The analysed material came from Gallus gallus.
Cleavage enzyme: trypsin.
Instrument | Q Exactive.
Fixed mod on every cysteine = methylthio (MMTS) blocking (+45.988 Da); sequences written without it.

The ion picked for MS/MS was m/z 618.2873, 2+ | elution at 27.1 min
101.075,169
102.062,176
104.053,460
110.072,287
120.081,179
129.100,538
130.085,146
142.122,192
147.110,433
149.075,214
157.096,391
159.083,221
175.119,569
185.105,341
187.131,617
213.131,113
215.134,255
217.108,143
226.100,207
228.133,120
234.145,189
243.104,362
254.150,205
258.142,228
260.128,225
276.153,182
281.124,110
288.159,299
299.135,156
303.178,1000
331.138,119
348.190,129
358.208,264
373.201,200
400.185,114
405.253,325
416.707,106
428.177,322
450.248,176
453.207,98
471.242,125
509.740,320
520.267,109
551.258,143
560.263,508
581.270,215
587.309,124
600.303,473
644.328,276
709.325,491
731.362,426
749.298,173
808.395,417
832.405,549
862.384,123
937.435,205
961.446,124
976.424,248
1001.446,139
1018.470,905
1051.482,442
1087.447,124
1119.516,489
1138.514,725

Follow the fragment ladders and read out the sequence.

The uncharged mass of the precursor at m/z 618.2873 (2+) is 1234.560 Da.

The y-ion series, read from the C-terminus, with a start of 19.018 (water plus a proton):
y1 175.119: +156.101 = R
y2 303.178: +128.059 = Q
y4 581.270: +278.092 = a gap consistent with D + Y, or F + M, or M + M(+15.99)
y5 709.325: +128.055 = Q
y6 808.395: +99.070 = V
y7 937.435: +129.040 = E
y8 1051.482: +114.047 = N
y9 1138.514: +87.032 = S
Step from the last y ion to MH+: 97.05 = P

The b ions, taken from the N-terminus, build up from a proton (1.007):
b? 299.135: +298.128 = a stretch of undetermined residues
b? 428.177: +129.042 = E

Reading, N- to C-terminus: PSNEVQ[gap 278.092]QR (unresolved stretches are given as masses).

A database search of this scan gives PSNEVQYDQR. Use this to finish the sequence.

Gap 278.092 -> YD (278.090)
The peptide's calculated mass is 1234.558 Da.

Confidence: 99%
Fragment assignments:
303.178 y(2)
1138.514 y(9)
175.119 y(1)
709.325 y(5)
1051.482 y(8)
808.395 y(6)
157.096 a(2)
428.177 b(4)
581.270 y(4)
937.435 y(7)
299.135 b(3)
400.185 a(4)
281.124 b(3)-H2O